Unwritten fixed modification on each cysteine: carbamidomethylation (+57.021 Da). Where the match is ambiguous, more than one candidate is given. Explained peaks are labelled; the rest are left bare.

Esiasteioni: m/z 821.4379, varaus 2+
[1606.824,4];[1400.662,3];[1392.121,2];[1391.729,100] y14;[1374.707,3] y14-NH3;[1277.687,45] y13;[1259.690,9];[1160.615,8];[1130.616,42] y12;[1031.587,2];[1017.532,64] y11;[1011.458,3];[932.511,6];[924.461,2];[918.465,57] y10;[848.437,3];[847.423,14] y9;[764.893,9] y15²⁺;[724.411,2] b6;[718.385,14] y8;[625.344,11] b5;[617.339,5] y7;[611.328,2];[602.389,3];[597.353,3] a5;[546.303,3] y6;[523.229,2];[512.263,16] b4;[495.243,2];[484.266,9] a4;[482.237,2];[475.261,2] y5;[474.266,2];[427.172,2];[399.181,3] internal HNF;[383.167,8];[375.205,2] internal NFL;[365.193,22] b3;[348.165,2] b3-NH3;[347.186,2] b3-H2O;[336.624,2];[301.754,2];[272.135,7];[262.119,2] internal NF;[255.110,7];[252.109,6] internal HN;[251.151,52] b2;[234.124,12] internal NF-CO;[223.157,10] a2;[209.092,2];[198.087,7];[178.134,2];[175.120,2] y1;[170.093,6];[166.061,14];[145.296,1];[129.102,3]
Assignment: LHNFLVAETAAGGVSR
Conf.: 0.99
Share of listed intensity explained: 81%
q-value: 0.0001

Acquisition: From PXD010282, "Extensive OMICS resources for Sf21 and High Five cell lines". Species in the dataset: Spodoptera frugiperda and Trichoplusia ni. Conditions of this sample: strain: High Five; material: cells; extract: tryptic peptides, high pH reversed-phase prefractionated; method: MaxQuant Andromeda peak list, HCD FTMS. Digestion enzyme: trypsin. Processing: isotope clusters collapsed and converted to charge 1; other peaks left as measured.